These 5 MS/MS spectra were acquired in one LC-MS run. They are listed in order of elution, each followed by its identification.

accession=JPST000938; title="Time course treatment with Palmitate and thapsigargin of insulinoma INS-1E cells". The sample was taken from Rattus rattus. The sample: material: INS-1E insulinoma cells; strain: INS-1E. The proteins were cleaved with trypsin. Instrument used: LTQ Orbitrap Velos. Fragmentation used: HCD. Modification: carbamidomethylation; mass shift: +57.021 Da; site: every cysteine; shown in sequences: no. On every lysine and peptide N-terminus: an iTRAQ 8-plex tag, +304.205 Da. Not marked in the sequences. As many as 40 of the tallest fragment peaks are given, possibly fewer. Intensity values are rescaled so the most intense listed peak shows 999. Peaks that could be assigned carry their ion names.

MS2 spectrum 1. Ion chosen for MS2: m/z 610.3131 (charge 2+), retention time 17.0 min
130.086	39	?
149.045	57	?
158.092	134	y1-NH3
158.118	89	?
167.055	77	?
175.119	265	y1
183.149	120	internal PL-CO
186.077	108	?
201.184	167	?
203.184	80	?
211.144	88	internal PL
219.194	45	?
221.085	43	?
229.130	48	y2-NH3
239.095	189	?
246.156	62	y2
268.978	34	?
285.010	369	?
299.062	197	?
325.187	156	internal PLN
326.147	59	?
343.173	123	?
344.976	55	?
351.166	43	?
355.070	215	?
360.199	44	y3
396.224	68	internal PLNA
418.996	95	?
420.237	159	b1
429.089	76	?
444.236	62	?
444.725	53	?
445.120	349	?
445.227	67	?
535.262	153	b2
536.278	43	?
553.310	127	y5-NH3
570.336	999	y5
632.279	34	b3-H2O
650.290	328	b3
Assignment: DDDPLNAR
Probability: 99%
Explained intensity: 50%; Cleavages seen: 6 of 7; Protein: Collagen alpha-2(VI) chain (Col6a2, A6JKC0); Position in protein: 877-884

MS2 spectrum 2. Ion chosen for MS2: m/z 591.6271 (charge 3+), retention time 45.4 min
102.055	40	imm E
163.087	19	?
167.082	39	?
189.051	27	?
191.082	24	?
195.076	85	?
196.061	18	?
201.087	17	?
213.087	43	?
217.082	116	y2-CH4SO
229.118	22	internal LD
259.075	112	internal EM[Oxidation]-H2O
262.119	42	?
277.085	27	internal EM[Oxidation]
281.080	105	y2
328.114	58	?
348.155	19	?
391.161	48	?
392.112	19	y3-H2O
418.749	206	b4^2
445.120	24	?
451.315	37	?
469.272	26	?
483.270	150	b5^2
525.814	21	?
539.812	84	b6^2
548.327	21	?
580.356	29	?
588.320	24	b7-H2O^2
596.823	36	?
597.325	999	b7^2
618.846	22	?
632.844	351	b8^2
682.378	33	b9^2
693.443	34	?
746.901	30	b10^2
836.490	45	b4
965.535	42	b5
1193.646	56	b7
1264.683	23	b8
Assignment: RFLDELDAVEM[Oxidation]D
Probability: 99%
Explained intensity: 78%; Cleavages seen: 7 of 11

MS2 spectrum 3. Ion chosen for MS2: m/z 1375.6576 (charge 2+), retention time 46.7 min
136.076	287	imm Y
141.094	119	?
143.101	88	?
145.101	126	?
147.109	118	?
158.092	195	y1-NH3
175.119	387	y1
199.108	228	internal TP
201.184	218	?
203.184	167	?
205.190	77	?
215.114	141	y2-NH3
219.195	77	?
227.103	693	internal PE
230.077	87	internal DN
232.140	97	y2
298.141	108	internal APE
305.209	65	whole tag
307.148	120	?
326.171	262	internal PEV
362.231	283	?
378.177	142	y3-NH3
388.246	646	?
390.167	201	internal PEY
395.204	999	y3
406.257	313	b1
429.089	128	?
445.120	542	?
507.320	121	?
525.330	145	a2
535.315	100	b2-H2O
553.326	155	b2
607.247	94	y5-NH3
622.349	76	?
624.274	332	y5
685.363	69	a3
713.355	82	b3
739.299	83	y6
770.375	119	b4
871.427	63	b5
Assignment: TFCGTPEYLAPEVLEDNDYGR
Probability: 90%
Explained intensity: 65%; Cleavages seen: 10 of 20

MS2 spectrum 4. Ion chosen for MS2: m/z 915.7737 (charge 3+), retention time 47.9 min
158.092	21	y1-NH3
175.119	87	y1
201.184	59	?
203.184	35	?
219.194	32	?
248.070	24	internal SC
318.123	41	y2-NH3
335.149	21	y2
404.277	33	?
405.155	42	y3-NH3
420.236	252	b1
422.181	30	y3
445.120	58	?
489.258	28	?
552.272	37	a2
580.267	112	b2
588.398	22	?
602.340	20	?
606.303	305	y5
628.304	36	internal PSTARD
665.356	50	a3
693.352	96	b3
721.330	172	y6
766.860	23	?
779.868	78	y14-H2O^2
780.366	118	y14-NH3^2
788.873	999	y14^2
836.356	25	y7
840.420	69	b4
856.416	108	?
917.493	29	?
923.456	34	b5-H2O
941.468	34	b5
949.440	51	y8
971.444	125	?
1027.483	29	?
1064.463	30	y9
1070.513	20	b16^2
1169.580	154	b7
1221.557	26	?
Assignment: DCIFTIDPSTARDLDDALSCR
Probability: 99%
Explained intensity: 82%; Cleavages seen: 14 of 20; Protein: DIS3-like exonuclease 2 (Dis3l2, A0A0G2K6W6); Position in protein: 389-409

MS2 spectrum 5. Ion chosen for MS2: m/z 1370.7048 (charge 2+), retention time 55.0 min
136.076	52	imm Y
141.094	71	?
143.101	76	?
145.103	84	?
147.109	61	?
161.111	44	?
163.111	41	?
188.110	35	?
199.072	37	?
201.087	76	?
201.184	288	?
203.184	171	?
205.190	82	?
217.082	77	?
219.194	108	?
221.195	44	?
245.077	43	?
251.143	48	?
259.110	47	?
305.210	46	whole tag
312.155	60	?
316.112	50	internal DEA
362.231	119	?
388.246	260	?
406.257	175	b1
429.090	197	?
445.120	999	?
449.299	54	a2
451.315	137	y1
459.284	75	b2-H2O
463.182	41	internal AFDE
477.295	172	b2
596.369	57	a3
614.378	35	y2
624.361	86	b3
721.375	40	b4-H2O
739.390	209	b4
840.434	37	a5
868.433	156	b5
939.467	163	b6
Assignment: TAFDEAIAELDTLSEESYK
Probability: 90%
Explained intensity: 34%; Cleavages seen: 8 of 18; Protein: 14-3-3 protein zeta/delta (Ywhaz, P63102); Position in protein: 194-212